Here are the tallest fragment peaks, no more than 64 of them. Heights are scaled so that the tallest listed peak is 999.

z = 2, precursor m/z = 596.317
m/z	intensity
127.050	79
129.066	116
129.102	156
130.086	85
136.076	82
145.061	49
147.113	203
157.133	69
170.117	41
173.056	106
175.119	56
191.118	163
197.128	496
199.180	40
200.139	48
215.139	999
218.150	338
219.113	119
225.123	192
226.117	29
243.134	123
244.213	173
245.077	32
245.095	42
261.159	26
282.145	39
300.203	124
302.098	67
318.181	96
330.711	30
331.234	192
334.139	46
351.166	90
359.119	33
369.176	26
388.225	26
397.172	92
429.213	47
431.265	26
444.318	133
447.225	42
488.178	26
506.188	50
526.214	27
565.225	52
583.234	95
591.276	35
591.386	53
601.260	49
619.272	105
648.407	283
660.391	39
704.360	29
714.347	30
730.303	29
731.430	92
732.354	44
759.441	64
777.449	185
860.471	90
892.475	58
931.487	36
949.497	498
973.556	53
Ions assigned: 147.113 [y1 +K], 218.150 [y2 +A], 331.234 [y3 +I], 444.318 [y4 +L], 591.386 [y5 +F], 648.407 [y6 +G], 777.449 [y7 +E], 892.475 [y8 +D], 949.497 [y9 +G], 243.134 [b2 +EI], 129.102 [y1-H2O], 130.086 [y1-NH3], 200.139 [y2-H2O], 759.441 [y7-H2O], 931.487 [y9-H2O], 225.123 [b2-H2O], 282.145 [b3-H2O], 397.172 [b4-H2O], 526.214 [b5-H2O], 583.234 [b6-H2O], 730.303 [b7-H2O], 215.139 [a2], 145.061 [GD-CO internal], 173.056 [GD internal], 245.077 [DE internal], 261.159 [FL internal], 302.098 [GDE internal], 318.181 [GFL internal], 334.139 [EGF internal], 359.119 [GDEG internal], 431.265 [GFLI internal], 447.225 [EGFL internal]
Proposed peptide: EIGDEGFLIAK
Posterior probability: 99%
Modifications: none | Chemical formula: C54H86N12O18 | Monoisotopic mass: 1190.6183 Da | Matched intensity: 64% | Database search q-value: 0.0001 | Protein match: Polyadenylate-binding protein, putative (EHI_198750, C4LWS1) | Observed mass: 1190.619 Da
Likely also present: AFLEATAEVIK (2+), giving 219.113 [b2], 660.391 [y6], 704.360 [b7], 731.430 [y7], 860.471 [y8], 973.556 [y9]

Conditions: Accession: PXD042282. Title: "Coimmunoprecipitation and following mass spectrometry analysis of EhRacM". The sample was sourced from Entamoeba histolytica HM-1:IMSS. Conditions of this sample: strain: HM-1:IMSS; material: trophozoites; genotype: empty vector (pEhEx-HA mock); treatment: DSP crosslinking; medium: BIS medium; extract: anti-HA co-immunoprecipitation eluate. The peptides result from digestion with trypsin. The mass spectrometer used for acquisition was Orbitrap Fusion Lumos.